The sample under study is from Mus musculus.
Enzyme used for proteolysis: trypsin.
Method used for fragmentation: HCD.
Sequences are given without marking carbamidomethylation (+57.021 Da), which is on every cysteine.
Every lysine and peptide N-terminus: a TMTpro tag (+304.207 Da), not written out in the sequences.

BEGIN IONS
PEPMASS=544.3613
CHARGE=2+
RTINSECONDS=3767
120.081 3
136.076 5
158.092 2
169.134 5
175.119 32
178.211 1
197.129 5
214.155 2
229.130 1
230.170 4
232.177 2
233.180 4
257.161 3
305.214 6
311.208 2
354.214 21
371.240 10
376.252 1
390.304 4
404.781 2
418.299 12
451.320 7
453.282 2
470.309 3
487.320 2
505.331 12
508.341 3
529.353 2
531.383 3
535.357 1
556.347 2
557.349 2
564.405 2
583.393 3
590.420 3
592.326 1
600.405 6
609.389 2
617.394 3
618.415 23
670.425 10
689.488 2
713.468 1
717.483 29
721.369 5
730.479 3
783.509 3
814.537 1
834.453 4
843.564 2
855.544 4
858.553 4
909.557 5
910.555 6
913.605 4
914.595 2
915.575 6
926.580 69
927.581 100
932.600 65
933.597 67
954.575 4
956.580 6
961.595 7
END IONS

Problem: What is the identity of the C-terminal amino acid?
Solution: The residue is arginine (R).

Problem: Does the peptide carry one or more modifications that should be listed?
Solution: No.

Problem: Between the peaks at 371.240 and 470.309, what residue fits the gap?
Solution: Observed difference: 99.069. Matching residue: valine (V). Residue mass: 99.068.

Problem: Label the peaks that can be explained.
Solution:
y1	175.12
y3	371.24
y4	470.31
y5	583.39
y6	670.43
b1	418.30
b2	505.33
b3	618.42
b4	717.48
b5	814.54
b6	913.61
y1-17	158.09
y2-17	257.16
y3-17	354.21
y4-17	453.28
b2-18	487.32
b3-18	600.41
a1	390.30
a3	590.42
a4	689.49
prec-18^2	535.36
tag ion	305.21

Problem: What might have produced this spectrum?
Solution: LSIVPVR
Confidence: 99%

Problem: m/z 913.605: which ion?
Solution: The m/z 913.605 peak is b6, meaning the first 6 residues (LSIVPV), charge 1+.

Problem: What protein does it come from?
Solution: Small ribosomal subunit protein uS5 (Rps2, P25444), residues 160 to 166 (shared; other genes: 1).